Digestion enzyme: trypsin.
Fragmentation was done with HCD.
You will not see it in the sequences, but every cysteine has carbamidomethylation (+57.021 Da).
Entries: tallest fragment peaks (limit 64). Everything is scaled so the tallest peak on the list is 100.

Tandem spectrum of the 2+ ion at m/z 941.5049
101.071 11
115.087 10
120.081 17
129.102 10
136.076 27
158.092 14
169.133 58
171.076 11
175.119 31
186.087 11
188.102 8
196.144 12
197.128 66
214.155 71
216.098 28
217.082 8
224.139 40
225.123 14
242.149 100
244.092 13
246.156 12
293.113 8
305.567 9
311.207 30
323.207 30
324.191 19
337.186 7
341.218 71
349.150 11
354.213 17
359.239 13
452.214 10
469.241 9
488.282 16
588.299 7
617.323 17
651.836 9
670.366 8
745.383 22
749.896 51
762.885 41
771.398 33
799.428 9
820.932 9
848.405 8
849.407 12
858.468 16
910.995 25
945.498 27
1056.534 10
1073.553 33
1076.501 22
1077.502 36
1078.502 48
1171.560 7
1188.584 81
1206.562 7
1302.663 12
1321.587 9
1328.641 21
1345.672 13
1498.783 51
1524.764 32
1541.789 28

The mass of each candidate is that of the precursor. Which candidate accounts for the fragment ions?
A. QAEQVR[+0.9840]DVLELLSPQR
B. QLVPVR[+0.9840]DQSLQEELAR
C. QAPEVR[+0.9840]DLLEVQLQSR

Final answer: B, QLVPVR[+0.9840]DQSLQEELAR. Totals of matched b and y ions: 1 for A, 16 for B and 1 for C.

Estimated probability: 0.90
Labelled peaks: 175.12 (y1+) | 246.16 (y2+) | 359.24 (y3+) | 488.28 (y4+) | 617.32 (y5+) | 745.38 (y6+) | 858.47 (y7+) | 945.50 (y8+) | 1073.55 (y9+) | 1188.58 (y10+) | 1345.67 (y11+) | 1541.79 (y13+) | 771.40 (y13++) | 820.93 (y14++) | 242.15 (b2+) | 341.22 (b3+) | 158.09 (y1-NH3+) | 1056.53 (y9-NH3+) | 1171.56 (y10-NH3+) | 1328.64 (y11-NH3+) | 1524.76 (y13-NH3+) | 762.89 (y13-NH3++) | 224.14 (b2-H2O+) | 225.12 (b2-NH3+) | 323.21 (b3-H2O+) | 324.19 (b3-NH3+) | 101.07 (a1+) | 214.16 (a2+) | 169.13 (internal VP-CO) | 188.10 (internal QS-CO) | 197.13 (internal VP) | 216.10 (internal QS) | 244.09 (internal DQ) | 354.21 (internal PVR[+0.9840]) | 469.24 (internal PVR[+0.9840]D)